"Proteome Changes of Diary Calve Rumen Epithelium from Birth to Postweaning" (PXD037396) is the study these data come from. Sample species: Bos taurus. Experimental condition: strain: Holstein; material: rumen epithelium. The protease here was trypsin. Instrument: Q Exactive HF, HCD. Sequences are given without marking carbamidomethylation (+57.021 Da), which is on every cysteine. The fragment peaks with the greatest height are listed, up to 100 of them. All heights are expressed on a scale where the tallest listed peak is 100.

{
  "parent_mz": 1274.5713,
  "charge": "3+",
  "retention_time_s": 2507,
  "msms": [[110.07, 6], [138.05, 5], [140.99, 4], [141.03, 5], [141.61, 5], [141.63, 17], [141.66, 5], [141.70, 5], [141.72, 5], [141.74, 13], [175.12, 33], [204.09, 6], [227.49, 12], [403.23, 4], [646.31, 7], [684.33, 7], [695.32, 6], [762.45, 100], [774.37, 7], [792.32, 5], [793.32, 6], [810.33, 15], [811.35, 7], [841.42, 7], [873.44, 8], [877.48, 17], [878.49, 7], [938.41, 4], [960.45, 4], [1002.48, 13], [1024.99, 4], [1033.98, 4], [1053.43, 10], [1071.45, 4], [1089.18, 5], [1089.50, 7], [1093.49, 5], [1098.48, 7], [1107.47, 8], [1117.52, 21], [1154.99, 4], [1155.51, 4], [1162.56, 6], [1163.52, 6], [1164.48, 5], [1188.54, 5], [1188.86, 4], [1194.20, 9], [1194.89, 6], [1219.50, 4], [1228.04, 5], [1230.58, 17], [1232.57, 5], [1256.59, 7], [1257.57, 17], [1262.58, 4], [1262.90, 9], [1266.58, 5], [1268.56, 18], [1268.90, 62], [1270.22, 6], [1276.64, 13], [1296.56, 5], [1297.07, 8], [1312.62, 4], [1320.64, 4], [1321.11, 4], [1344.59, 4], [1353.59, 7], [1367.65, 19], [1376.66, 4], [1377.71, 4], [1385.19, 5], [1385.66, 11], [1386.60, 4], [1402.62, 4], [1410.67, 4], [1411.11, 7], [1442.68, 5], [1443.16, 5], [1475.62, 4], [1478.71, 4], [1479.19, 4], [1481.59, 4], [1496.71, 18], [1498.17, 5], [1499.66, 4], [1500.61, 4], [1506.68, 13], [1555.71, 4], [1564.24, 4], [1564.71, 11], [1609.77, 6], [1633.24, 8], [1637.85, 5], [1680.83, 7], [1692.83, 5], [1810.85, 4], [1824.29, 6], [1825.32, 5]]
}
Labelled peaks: [(1268.90, "precursor-NH3+++"), (175.12, "y1"), (1117.52, "y9"), (1367.65, "y11"), (1496.71, "y12"), (1268.56, "precursor-H2O+++"), (1230.58, "y10"), (810.33, "b7"), (1506.68, "y26++"), (1002.48, "y8"), (1053.43, "b10"), (873.44, "y7"), (1297.07, "b23++ 13C"), (684.33, "y11++"), (774.37, "y6"), (1089.50, "y18-NH3++"), (1680.83, "y14"), (646.31, "y5"), (695.32, "b6"), (1163.52, "b21++"), (1609.77, "y13"), (1824.29, "b32++"), (110.07, "imm(H)"), (793.32, "b7-NH3"), (1498.17, "y26-NH3++"), (1228.04, "b22++"), (792.32, "b7-H2O"), (1296.56, "b23++"), (1442.68, "y24++"), (1478.71, "y12-H2O"), (403.23, "y3"), (1071.45, "b19++"), (1555.71, "y27-NH3++"), (938.41, "b9"), (1024.99, "y17-NH3++"), (1154.99, "b21-NH3++"), (960.45, "y16-H2O++"), (1344.59, "b24-NH3++"), (1320.64, "y22++"), (1481.59, "b14-H2O"), (1219.50, "b22-NH3++")]
What it could be:
- ELNSNHDGADETSEKEQQEAIEHIDEVQNEIDR [confident, 99%]
Intensity explained: 46%; Cleavages seen: 17 of 32; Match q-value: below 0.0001; From protein: SET nuclear proto-onco (SET, A0AAA9SKE5); Residues: 12-44; Species: Bos taurus; Neutral mass: 3820.692 Da; Order not shown by the fragments: E1-H6, G8-A9, T12-E19, N29-E30, I31-D32